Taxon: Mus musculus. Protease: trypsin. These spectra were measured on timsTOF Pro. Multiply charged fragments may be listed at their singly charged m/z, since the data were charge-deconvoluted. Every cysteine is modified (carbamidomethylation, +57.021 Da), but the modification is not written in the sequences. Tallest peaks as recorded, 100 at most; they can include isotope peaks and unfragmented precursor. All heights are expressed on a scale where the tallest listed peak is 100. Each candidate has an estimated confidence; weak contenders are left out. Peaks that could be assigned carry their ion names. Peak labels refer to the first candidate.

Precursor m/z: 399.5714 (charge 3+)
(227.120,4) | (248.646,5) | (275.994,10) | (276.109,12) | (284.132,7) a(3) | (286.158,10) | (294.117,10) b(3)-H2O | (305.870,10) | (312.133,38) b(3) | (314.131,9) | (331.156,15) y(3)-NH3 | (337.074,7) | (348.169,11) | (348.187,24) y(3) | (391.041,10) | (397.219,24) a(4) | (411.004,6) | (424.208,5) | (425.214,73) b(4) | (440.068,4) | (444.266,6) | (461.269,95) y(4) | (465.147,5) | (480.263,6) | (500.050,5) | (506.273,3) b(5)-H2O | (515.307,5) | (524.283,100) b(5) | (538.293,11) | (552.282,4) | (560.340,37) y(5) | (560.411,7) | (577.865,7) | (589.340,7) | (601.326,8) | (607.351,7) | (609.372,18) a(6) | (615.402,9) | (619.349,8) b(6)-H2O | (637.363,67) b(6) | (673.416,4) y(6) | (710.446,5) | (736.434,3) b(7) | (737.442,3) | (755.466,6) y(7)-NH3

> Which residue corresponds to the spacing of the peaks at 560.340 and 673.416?
Delta = 113.076; match: leucine or isoleucine (L/I) (residue mass 113.084).

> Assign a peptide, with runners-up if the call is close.
SSHIVLVISNK
Estimated confidence: 0.99